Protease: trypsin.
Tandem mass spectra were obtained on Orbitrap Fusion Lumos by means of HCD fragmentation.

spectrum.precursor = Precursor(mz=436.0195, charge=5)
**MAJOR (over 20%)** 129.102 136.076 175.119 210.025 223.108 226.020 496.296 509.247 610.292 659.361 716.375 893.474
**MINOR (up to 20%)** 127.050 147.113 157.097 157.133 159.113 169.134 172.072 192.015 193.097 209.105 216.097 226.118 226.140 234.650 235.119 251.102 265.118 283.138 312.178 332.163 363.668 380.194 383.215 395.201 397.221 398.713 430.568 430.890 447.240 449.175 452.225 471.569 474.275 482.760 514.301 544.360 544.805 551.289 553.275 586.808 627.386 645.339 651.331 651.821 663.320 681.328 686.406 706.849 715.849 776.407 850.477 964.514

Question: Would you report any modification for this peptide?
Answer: None to report.

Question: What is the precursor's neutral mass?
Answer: That works out to 2175.061 Da: (m/z − 1.00728) × 5.

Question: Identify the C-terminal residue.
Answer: R (arginine).

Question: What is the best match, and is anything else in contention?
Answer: GNKPVSYEEAHAPHYIAHR (0.99)

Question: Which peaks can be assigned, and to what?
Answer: imm. Y (136.076) | b2 (172.072) | y1 (175.119) | b3-NH3 (283.138) | y2 (312.178) | b4-NH3 (380.194) | y3 (383.215) | b4 (397.221) | y6++ (398.713) | y7++ (447.240) | y8++ (482.760) | y9++ (551.289) | y10++ (586.808) | y11++ (651.331) | y5 (659.361) | y12-H2O++ (706.849) | y12++ (715.849) | y7 (893.474) | y8 (964.514)

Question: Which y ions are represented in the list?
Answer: y1, y2, y3, y5, y6, y7, y8, y9, y10, y11 and y12.

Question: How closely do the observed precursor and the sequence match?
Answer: The error is +0.1 ppm, given a calculated m/z of 436.0195.